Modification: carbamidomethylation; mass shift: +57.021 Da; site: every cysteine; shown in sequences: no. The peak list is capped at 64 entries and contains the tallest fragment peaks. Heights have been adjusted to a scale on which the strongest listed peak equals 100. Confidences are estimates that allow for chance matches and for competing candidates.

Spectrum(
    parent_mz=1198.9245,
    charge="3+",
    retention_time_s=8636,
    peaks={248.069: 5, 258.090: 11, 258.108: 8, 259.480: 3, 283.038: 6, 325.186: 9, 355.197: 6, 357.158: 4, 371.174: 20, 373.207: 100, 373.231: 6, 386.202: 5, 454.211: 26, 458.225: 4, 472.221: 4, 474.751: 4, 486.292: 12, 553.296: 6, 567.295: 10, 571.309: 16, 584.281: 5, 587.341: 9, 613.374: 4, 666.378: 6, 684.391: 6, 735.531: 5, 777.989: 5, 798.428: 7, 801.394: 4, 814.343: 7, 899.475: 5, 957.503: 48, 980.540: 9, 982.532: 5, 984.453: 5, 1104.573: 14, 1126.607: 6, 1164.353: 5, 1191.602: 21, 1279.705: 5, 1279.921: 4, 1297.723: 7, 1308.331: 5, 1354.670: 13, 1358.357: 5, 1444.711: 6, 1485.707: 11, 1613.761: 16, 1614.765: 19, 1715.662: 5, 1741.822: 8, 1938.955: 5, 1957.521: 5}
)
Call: LTEQVLNTVQGISCNPVQGAMYSFPCITIPEK
Estimated probability: 90%
Modifications: only the fixed ones; Formula: C157H252N40O50S3; Mass error: -1.4 ppm; Measured neutral mass: 3593.752 Da; Order not fixed by the main ion series: L1-V5, V9-Q10, G11-V17, G19-A20, P25-I27, P30-K32
Peaks accounted for: y3 373.207; y4 486.292; y5 587.341; y8 957.503; y9 1104.573; y10 1191.602; y11 1354.670; y12 1485.707; y14 1613.761; y15 1741.822; b5 571.309; b6 684.391; b7 798.428; b8 899.475; b10 1126.607; y3-H2O 355.197; b5-H2O 553.296; b6-H2O 666.378; b9-H2O 980.540; internal SC 248.069; internal PC 258.090; internal EQ 258.108; internal PVQ 325.186; internal PCI 371.174; internal TVQG 386.202; internal TEQV 458.225; internal PCIT 472.221; internal PVQGAM 584.281; y14 13C 1614.765

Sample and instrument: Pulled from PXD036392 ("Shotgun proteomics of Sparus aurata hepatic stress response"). Sample origin: Sparus aurata. Sample conditions: material: liver; trial: net handling; time: 45 days. Cleavage enzyme: trypsin. Instrument: Q Exactive.